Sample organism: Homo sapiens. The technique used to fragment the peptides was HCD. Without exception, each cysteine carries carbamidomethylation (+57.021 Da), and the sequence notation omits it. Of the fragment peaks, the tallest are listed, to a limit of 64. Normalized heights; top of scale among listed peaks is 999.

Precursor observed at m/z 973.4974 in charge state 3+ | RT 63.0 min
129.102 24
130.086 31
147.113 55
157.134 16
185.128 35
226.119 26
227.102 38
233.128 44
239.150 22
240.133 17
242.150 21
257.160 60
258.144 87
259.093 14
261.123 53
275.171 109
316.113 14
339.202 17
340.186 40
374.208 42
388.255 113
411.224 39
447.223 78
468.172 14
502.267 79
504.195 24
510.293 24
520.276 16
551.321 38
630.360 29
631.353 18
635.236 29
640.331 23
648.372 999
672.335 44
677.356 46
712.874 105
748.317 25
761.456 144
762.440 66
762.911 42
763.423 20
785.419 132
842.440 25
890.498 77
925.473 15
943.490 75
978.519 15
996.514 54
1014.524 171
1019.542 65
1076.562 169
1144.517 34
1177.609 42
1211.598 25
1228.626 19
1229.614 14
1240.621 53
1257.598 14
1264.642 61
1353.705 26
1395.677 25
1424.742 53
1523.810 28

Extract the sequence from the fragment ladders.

Precursor (3+) at m/z 973.4974: neutral mass 2917.470 Da.

y ladder as read from the C-terminus, with water plus a proton (19.018) as the base:
y1 147.113: +128.095 = K
y2 275.171: +128.058 = Q
y3 388.255: +113.084 = L/I
y4 551.321: +163.066 = Y
y5 648.372: +97.051 = P
y6 761.456: +113.084 = L/I
y7 890.498: +129.042 = E
y8 1019.542: +129.044 = E
y9 1076.562: +57.020 = G
y10 1177.609: +101.047 = T
y11 1264.642: +87.033 = S
y12 1395.677: +131.035 = M
Subtracting the last y ion from MH+: 1522.80 = residues left unassigned

Beginning at a proton (1.007), read the b ions from the N-terminus:
b2 185.128: +184.121 = a gap that may be A + L/I (this step gives no order)
b4 447.223: +262.095 = a gap that may be D + F, or M + M (this step gives no order)
b6 672.335: +225.112 = a gap that may be P + Q (this step gives no order)
b7 785.419: +113.084 = L/I
b8 842.440: +57.021 = G
b9 943.490: +101.050 = T
b10 1014.524: +71.034 = A
b12 1240.621: +226.097 = a gap that may be E + P (this step gives no order)
b13 1353.705: +113.084 = L/I
b14 1424.742: +71.037 = A
b15 1523.810: +99.068 = V

Reading, N- to C-terminus: [gap 184.121][gap 262.095][gap 225.112]LGTA[gap 226.097]LAVMSTGEELPYLQK (unresolved stretches are given as masses). Read L as L or I.

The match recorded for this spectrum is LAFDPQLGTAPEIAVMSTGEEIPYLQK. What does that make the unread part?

- LA: calculated 184.121, observed 184.121
- FD: calculated 262.095, observed 262.095
- PQ: calculated 225.111, observed 225.112
- PE: calculated 226.095, observed 226.097
Total: 2917.478 Da calculated, 2917.470 Da from the precursor.

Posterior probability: 0.99
Annotated peaks: 129.102 = y1-H2O; 130.086 = y1-NH3; 147.113 = y1; 157.134 = a2; 185.128 = b2; 226.119 = int(PQ); 227.102 = int(PE); 233.128 = int(PY-CO); 242.150 = int(QL); 257.160 = y2-H2O; 258.144 = y2-NH3; 259.093 = int(EE); 261.123 = int(PY); 275.171 = y2; 316.113 = int(GEE); 339.202 = int(PQL); 340.186 = int(PEI); 374.208 = int(IPY); 388.255 = y3; 411.224 = int(APEI); 447.223 = b4; 502.267 = int(PYLQ); 510.293 = int(PEIAV); 551.321 = y4; 648.372 = y5; 672.335 = b6; 761.456 = y6; 785.419 = b7; 842.440 = b8; 890.498 = y7; 925.473 = b9-H2O; 943.490 = b9; 996.514 = b10-H2O; 1014.524 = b10; 1019.542 = y8; 1076.562 = y9; 1177.609 = y10; 1240.621 = b12; 1264.642 = y11; 1353.705 = b13; 1395.677 = y12; 1424.742 = b14; 1523.810 = b15